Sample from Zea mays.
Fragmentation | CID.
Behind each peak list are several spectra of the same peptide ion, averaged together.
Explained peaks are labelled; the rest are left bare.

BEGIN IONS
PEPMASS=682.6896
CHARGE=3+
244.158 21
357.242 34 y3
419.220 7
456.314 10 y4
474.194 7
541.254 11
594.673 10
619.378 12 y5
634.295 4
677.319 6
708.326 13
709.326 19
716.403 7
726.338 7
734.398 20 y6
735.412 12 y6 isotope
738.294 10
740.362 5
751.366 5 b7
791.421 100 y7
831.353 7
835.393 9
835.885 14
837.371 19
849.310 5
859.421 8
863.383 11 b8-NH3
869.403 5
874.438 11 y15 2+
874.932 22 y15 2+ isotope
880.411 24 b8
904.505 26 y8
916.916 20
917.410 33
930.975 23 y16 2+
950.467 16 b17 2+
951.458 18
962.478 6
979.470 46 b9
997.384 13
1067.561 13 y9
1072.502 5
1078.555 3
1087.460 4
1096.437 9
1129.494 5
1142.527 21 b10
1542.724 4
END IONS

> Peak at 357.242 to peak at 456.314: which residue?
Peak-to-peak difference 99.072; matches valine (V), residue mass 99.068.

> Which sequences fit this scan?
ANISDHLEVYLGDYVPLK
Est. probability: 99%